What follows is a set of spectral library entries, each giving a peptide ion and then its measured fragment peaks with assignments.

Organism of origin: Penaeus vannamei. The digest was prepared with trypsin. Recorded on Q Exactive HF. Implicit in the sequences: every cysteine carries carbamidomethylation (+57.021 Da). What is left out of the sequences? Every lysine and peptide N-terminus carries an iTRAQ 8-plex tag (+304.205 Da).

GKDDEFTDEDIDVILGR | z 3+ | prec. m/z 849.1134
[110.071,11%] / [136.075,33%] / [143.101,25%] / [143.110,11%] / [145.099,37%] /
[145.110,12%] / [163.110,19%] / [175.119,30%] "y1" / [201.182,100%] / [219.192,76%] /
[232.140,15%] "y2" / [258.108,10%] / [272.171,16%] / [305.209,19%] / [314.133,16%] /
[328.194,10%] "y3-NH3" / [345.224,18%] "y3" / [362.233,13%] "b1" / [451.314,31%] / [452.246,10%] /
[455.281,49%] "b3++" / [458.305,15%] "y4" / [512.295,9%] / [512.795,79%] "b4++" / [518.767,14%] /
[557.376,67%] "y5" / [565.358,25%] / [568.299,17%] / [577.316,34%] "b5++" / [603.821,10%] /
[622.352,13%] / [636.854,15%] / [650.851,21%] "b6++" / [672.405,23%] "y6" / [678.444,22%] /
[679.435,10%] / [701.373,9%] "b7++" / [720.382,14%] / [723.397,36%] / [749.480,27%] /
[749.900,9%] / [758.888,34%] "b8++" / [785.487,38%] "y7" / [806.390,9%] / [823.414,9%] "b9++" /
[843.106,12%] "precursor-H2O+++" / [843.764,10%] / [862.579,9%] / [880.924,31%] "b10++" / [900.512,17%] "y8" /
[994.975,26%] "b12++" / [1029.552,28%] "y9" / [1036.527,20%] / [1121.063,39%] / [1135.591,15%] /
[1144.583,14%] "y10" / [1164.074,15%] / [1193.109,18%] / [1201.604,10%] / [1202.111,16%] /
[1245.630,17%] "y11" / [1392.703,16%] "y12" / [1521.746,13%] "y13" / [1636.773,10%] "y14"
Assignment confidence: high, 99%

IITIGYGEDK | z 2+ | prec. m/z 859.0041
[110.072,14%] / [136.076,8%] "immonium Y" / [139.087,7%] / [141.093,16%] / [143.101,15%] /
[143.110,9%] / [145.100,30%] / [145.110,7%] / [147.110,14%] / [149.116,8%] /
[157.097,4%] / [159.104,5%] / [161.111,4%] / [163.111,10%] / [175.119,28%] /
[188.110,4%] / [201.182,44%] / [203.184,12%] / [205.190,7%] / [219.192,32%] /
[221.194,9%] / [223.201,4%] / [246.156,41%] / [253.078,4%] / [255.145,4%] /
[272.171,47%] / [304.225,9%] / [305.209,34%] / [323.217,8%] / [361.183,7%] /
[376.244,12%] / [390.298,17%] "a1" / [400.162,6%] / [417.292,5%] / [418.293,100%] "b1" /
[451.316,32%] "y1" / [482.200,4%] / [531.379,25%] "b2" / [566.346,7%] "y2" / [593.306,4%] /
[604.349,3%] / [614.417,12%] "b3-H2O" / [632.428,13%] "b3" / [686.391,4%] / [726.323,4%] /
[727.500,5%] "b4-H2O" / [744.391,6%] / [744.858,8%] / [745.511,8%] "b4" / [752.408,8%] "y4" /
[802.533,6%] "b5" / [840.461,7%] / [849.434,10%] / [965.611,4%] / [972.492,15%] "y6" /
[987.527,5%] / [1085.574,6%] "y7" / [1186.626,11%] "y8" / [1266.684,4%] "b9" / [1280.601,5%] /
[1299.707,12%] "y9" / [1354.730,5%] / [1412.798,16%] / [1469.760,11%]
Assignment confidence: high, 99%